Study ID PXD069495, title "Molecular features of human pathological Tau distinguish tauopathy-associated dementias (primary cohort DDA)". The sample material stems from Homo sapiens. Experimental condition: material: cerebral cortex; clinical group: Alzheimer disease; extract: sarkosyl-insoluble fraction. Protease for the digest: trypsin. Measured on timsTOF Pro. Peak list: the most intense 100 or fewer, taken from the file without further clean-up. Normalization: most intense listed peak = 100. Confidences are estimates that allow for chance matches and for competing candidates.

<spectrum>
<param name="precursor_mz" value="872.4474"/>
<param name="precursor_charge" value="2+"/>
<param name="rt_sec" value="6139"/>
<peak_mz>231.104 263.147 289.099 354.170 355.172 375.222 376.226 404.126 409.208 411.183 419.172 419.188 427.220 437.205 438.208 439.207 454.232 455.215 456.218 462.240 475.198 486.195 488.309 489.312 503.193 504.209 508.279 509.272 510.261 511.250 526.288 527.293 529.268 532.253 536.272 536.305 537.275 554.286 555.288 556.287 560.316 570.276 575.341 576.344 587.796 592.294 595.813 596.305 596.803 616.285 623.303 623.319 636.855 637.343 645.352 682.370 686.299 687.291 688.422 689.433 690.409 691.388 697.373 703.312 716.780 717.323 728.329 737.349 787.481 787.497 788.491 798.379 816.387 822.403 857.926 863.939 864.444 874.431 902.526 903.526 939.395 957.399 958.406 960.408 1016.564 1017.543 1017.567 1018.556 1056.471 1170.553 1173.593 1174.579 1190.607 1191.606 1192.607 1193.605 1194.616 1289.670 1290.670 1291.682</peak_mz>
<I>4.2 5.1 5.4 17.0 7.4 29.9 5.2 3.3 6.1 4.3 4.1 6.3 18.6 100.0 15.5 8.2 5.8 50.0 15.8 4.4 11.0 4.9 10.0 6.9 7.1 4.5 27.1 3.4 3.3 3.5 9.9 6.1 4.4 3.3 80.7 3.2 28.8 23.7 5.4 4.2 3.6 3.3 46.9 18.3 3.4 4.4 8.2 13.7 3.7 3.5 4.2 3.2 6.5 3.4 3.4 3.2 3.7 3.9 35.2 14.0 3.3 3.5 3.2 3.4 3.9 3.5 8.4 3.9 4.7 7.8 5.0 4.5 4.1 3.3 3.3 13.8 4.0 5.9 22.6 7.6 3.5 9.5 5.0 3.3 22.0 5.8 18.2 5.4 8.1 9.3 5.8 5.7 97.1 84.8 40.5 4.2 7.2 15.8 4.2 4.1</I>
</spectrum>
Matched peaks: 289.10 int(C(pam)N), 354.17 b3+, 355.17 b3+ 13C, 375.22 y3+, 376.23 y3+ 13C, 404.13 int(C(pam)ND), 427.22 a4+, 437.21 b4-H2O+, 438.21 b4-H2O+ 13C, 439.21 b4-H2O+ 13C2, 455.22 b4+, 456.22 b4+ 13C, 488.31 y4+, 489.31 y4+ 13C, 503.19 int(VC(pam)ND), 526.29 a5+, 527.29 a5+ 13C, 536.27 b5-H2O+, 537.28 b5-H2O+ 13C, 554.29 b5+, 555.29 b5+ 13C, 575.34 y5+, 576.34 y5+ 13C, 595.81 y10++, 645.35 y11++, 688.42 y6+, 728.33 b6+, 787.50 y7+, 863.94 precursor-NH3++, 864.44 precursor-NH3++ 13C, 902.53 y8+, 903.53 y8+ 13C, 939.40 b8-H2O+, 957.40 b8+, 958.41 b8+ 13C, 1016.56 y9+, 1017.57 y9+ 13C, 1056.47 b9+, 1173.59 y10-NH3+, 1190.61 y10+, 1191.61 y10+ 13C, 1192.61 y10+ 13C2, 1193.61 y10+ 13C3, 1289.67 y11+, 1290.67 y11+ 13C, 1291.68 y11+ 13C2
Rank 1: (pyro)-ELETVC(pam)NDVLSLLDK
Confidence in the match: 75%
Could also be: another sequence or form (confidence 25%)